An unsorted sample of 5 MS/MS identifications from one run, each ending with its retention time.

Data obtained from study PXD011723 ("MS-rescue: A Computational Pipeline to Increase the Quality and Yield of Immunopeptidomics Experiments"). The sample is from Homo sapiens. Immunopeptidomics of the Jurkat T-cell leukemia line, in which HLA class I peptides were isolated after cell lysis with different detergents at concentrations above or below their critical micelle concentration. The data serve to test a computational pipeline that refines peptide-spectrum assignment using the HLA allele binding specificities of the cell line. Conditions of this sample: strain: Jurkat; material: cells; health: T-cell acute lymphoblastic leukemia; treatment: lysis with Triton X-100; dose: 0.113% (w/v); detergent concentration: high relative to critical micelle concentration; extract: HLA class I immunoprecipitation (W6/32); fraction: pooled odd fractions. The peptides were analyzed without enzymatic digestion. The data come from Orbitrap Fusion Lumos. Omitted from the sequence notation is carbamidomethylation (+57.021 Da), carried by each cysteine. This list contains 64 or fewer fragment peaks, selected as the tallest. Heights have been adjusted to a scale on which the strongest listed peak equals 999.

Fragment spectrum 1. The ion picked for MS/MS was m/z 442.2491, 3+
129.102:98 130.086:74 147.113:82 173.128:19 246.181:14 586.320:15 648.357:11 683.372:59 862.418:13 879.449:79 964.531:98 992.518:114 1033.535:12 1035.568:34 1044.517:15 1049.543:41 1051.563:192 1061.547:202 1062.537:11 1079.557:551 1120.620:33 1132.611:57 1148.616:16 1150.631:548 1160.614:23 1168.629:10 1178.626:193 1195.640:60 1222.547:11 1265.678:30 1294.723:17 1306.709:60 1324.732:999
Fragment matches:
147.113: y1 +K
246.181: y2 +V
1168.629: y11
648.357: b5
879.449: b8 +SGS
992.518: b9 +I
1079.557: b10 +S
1178.626: b11 +V
129.102: y1-H2O
130.086: y1-NH3
862.418: b8-NH3
1061.547: b10-H2O
1062.537: b10-NH3
1160.614: b11-H2O
964.531: a9
1051.563: a10
1150.631: a11
1324.732: parent
Likeliest peptide: RTFSRSGSISVK
Certainty: confident, 99%
Retention time: 29.3 min

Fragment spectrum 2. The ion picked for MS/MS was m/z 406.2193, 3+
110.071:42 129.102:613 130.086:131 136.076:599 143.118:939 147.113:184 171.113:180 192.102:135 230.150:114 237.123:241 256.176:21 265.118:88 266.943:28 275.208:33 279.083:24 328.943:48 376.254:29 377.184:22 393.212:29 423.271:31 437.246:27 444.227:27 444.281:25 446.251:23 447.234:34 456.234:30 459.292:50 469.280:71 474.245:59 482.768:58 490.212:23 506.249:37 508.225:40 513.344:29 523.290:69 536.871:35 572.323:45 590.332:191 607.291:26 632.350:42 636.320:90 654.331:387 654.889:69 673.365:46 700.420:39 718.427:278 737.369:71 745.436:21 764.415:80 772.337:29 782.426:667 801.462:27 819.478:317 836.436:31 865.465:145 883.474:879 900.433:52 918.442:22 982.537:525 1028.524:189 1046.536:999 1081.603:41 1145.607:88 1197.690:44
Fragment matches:
147.113: y1 +K
275.208: y2 +K
376.254: y3 +T
523.290: y4 +M(ox)
654.331: y5 +M
782.426: y6 +K
883.474: y7 +T
1046.536: y8 +Y
1145.607: y9 +V
171.113: b2 +AV
129.102: y1-H2O
130.086: y1-NH3
459.292: y4-CH4SO
590.332: y5-CH4SO
636.320: y5-H2O
718.427: y6-CH4SO
764.415: y6-H2O
819.478: y7-CH4SO
865.465: y7-H2O
982.537: y8-CH4SO
1028.524: y8-H2O
1081.603: y9-CH4SO
143.118: a2
230.150: int. TK
237.123: int. YT-CO
265.118: int. YT
279.083: int. MM(ox)
377.184: int. M(ox)TK
393.212: int. YTK
508.225: int. TKMM(ox)
136.076: immonium Y
Likeliest peptide: AVYTKMM(ox)TKK
Certainty: confident, 98%
Retention time: 24.7 min

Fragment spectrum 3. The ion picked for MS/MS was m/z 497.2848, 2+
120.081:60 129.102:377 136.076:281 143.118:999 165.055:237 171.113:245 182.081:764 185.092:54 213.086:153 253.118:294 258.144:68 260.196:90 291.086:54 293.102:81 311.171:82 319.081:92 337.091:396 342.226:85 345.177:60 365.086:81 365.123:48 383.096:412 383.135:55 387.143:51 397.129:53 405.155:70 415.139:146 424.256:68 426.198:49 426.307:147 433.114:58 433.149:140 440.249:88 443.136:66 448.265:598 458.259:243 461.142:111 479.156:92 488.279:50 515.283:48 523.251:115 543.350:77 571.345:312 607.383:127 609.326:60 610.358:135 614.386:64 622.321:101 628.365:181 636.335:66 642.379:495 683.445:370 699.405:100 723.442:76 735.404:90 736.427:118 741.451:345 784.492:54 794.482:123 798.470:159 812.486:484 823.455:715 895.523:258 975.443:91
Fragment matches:
182.081: y1 +Y
253.118: y2 +A
607.383: y5 +KLL
736.427: y6 +E
823.455: y7 +S
171.113: b2 +GL
258.144: b3 +S
515.283: b5 +EK
628.365: b6 +L
741.451: b7 +L
812.486: b8 +A
610.358: b6-H2O
723.442: b7-H2O
794.482: b8-H2O
143.118: a2
784.492: a8
488.279: parent-H2O++
345.177: int. SEK
426.307: int. KLLA
458.259: int. LSEK
136.076: immonium Y
Likeliest peptide: GLSEKLLAY
Certainty: confident, 99%
Probable second peptide in the scan: VPDPNVIKL, 2+, precursor 497.80. Ions: y2 260.196, b5 523.251, b6 622.321, y6 683.445, b7 735.404, y7 798.470, y8 895.523
Retention time: 64.7 min

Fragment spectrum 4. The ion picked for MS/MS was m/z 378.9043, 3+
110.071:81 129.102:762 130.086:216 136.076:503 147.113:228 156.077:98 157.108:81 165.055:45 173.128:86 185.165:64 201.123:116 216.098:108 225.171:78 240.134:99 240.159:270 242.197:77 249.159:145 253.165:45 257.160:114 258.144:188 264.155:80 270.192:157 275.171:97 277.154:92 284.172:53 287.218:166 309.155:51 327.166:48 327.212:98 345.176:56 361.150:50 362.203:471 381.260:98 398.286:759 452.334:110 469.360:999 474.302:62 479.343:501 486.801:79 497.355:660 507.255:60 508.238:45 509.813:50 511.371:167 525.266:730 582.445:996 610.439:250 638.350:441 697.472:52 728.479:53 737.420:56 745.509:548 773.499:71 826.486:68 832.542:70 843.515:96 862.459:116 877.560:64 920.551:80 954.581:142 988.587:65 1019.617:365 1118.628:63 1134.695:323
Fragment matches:
147.113: y1 +K
275.171: y2 +Q
362.203: y3 +S
525.266: y4 +Y
638.350: y5 +L
737.420: y6 +V
270.192: b2 +RL
398.286: b3 +K
497.355: b4 +V
610.439: b5 +L
773.499: b6 +Y
988.587: b8 +SQ
129.102: y1-H2O
130.086: y1-NH3
257.160: y2-H2O
258.144: y2-NH3
345.176: y3-NH3
507.255: y4-H2O
508.238: y4-NH3
253.165: b2-NH3
381.260: b3-NH3
479.343: b4-H2O
242.197: a2
469.360: a4
582.445: a5
745.509: a6
1134.695: parent
216.098: int. SQ
249.159: int. LY-CO
277.154: int. LY
136.076: immonium Y
Likeliest peptide: RLKVLYSQK
Certainty: confident, 99%
Retention time: 30.4 min

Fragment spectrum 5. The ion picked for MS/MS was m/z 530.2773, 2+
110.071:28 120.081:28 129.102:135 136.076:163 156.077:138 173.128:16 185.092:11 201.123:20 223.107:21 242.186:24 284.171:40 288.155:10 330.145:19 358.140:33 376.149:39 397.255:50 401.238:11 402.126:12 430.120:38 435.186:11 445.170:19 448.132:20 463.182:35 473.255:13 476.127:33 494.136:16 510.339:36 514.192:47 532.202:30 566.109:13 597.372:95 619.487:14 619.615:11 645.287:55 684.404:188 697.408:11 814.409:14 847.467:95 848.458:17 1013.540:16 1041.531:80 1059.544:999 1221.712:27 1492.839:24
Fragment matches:
156.077: y1 +H
284.171: y2 +K
397.255: y3 +L
510.339: y4 +I
597.372: y5 +S
684.404: y6 +S
847.467: y7 +Y
376.149: b3 +(pyro)-QTY
463.182: b4 +S
358.140: b3-H2O
445.170: b4-H2O
532.202: b5-H2O
645.287: b6-H2O
185.092: a2
435.186: a4
1059.544: parent
288.155: int. SSI
401.238: int. SSIL
110.071: immonium H
136.076: immonium Y
Likeliest peptide: (pyro)-QTYSSILKH
Certainty: confident, 99%
Retention time: 55.5 min